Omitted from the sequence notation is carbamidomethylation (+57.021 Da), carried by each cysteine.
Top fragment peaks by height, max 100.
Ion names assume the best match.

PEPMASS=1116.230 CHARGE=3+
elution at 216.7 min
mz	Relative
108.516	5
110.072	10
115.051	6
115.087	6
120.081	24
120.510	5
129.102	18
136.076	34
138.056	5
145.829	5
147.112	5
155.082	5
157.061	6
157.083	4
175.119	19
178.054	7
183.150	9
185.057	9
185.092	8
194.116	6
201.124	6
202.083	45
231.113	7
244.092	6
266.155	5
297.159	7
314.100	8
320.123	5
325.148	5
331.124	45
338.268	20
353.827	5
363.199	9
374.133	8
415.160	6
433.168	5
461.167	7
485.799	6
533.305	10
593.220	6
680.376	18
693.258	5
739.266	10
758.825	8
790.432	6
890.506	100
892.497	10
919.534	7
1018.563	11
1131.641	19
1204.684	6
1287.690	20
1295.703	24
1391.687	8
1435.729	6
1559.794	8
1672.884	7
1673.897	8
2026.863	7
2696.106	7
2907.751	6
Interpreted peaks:
890.51 y8
331.12 b3
202.08 b2
136.08 immonium Y
1295.70 y24^2
120.08 immonium F
175.12 y1
1131.64 y10
680.38 y6
1018.56 y9
533.31 y5
739.27 b6-NH3
110.07 immonium H
892.50 y16-NH3^2
363.20 y3
185.06 b2-NH3
1673.90 y15 iso1
314.10 b3-NH3
185.09 internal PS
1559.79 y14
461.17 b4-NH3
1672.88 y15
593.22 b5
244.09 internal NE
201.12 internal VT
Best match: SNEFDYPSVGQLAHKLAENNIQPIFAVTSR picked at isotope +1
Confidence: 0.85
Molecular formula: C149H229N41O47; Protein: Integrin beta-2 (ITGB2, P05107); Location: 296-325; Protein's organism: Homo sapiens; Neutral mass: 3345.668 Da (M+1 peak)

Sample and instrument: The sample derives from Homo sapiens. The proteins had been digested by trypsin. Frag. method: HCD.